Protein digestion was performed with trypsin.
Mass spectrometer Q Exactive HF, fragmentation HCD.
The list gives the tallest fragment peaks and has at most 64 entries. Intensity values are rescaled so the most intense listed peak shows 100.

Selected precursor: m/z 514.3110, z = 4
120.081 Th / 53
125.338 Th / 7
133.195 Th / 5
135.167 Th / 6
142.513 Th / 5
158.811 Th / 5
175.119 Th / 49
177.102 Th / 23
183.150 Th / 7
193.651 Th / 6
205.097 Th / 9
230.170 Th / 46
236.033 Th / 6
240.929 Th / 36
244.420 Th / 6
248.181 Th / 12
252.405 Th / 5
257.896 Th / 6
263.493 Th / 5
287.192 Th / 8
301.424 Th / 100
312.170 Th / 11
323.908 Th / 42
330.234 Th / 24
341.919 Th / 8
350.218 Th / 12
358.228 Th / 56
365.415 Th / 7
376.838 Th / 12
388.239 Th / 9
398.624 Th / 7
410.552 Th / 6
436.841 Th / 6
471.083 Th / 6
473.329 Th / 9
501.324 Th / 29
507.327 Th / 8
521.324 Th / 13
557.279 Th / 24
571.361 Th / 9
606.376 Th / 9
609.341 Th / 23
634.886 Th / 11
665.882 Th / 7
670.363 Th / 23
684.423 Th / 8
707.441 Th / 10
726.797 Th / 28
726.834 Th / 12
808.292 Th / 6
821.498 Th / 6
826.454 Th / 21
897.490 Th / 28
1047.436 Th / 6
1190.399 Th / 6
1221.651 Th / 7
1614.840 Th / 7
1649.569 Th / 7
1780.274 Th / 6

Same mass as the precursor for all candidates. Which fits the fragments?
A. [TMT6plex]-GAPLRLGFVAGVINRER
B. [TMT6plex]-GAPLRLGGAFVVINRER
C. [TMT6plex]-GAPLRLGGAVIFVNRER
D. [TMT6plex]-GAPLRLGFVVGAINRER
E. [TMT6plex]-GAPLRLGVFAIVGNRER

[TMT6plex]-GAPLRLGFVAGVINRER, labeled A.

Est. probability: 99%
Ion assignments: F immonium at 120.081, y1 at 175.119, cleaved tag at 230.170, b1 at 287.192, a2 at 330.234, b2 at 358.228, b8++ at 521.324, y4-NH3 at 557.279, b10++ at 606.376, y11++ at 609.341, b11++ at 634.886, y12++ at 665.882, y5-NH3 at 670.363, b12++ at 684.423, b5-NH3 at 707.441, y7-NH3 at 826.454, y8-NH3 at 897.490